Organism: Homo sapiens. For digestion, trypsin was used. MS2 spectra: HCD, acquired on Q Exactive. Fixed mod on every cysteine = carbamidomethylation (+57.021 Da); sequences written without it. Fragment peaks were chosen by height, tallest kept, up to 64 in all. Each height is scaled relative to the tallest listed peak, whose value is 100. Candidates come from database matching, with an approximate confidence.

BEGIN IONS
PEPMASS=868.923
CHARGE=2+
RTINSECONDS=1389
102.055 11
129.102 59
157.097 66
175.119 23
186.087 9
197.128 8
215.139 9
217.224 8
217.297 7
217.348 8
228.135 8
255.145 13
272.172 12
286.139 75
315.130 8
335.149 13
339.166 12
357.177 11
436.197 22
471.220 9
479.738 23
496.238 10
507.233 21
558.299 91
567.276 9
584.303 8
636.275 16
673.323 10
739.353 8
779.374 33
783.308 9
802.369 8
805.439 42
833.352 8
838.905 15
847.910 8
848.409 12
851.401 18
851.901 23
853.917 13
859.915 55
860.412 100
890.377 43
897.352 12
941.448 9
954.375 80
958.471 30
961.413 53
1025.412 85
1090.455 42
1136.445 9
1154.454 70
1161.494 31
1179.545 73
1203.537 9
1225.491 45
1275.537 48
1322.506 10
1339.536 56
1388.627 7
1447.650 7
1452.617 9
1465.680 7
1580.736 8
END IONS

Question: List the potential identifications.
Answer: KMGSIFDREDQASPR
Assignment confidence: 99%

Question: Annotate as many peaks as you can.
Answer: 860.41 prec-NH3^2, 558.30 y5, 1179.55 b10, 859.92 prec-H2O^2, 779.37 b7, 958.47 y8, 479.74 y8^2, 175.12 y1, 255.15 y2-NH3, 272.17 y2, 102.06 immonium E, 673.32 y6, 941.45 y8-NH3, 1203.54 y10-NH3, 471.22 y8-NH3^2, 739.35 y13^2, 315.13 DQA internal, 802.37 y7, 1447.65 b13-H2O, 1465.68 b13
Probably co-isolated: GVEINAEAGNM(ox)EATCR/2 at m/z 869.38, with 157.10 b2, 286.14 b3, 335.15 y2, 436.20 y3, 507.23 y4, 584.30 b6, 636.28 y5, 783.31 y6, 897.35 y7, 954.38 y8, 1025.41 y9, 1154.45 y10, 1225.49 y11, 1339.54 y12, 1452.62 y13